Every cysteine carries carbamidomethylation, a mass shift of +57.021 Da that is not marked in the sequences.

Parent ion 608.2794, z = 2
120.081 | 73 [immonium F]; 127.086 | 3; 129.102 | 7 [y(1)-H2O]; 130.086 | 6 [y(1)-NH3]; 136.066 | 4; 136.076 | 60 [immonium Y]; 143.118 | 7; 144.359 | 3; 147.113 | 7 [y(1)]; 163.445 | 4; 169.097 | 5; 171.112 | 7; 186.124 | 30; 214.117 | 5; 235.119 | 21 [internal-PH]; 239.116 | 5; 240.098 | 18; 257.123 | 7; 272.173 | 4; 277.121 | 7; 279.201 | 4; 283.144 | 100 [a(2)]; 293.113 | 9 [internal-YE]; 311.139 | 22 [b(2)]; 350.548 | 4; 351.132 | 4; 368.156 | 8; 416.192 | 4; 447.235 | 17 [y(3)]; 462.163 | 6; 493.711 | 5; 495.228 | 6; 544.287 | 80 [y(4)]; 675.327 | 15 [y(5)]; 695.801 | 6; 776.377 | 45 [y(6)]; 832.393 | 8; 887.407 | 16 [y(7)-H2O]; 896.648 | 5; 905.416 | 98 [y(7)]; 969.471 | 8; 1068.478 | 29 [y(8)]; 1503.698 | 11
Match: FYETMPHYK, probability 99%
Mass error: +1.0 ppm
Bond coverage: 7 of 8
Measured neutral mass: 1214.544 Da

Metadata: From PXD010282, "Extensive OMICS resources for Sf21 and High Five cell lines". Species listed for the study: Spodoptera frugiperda and Trichoplusia ni. Sample conditions: strain: High Five; material: cells; extract: tryptic peptides, high pH reversed-phase prefractionated; method: MaxQuant Andromeda peak list, HCD FTMS. Proteins were cut into peptides with trypsin. Charge deconvolution was applied to those fragments whose charge was readable.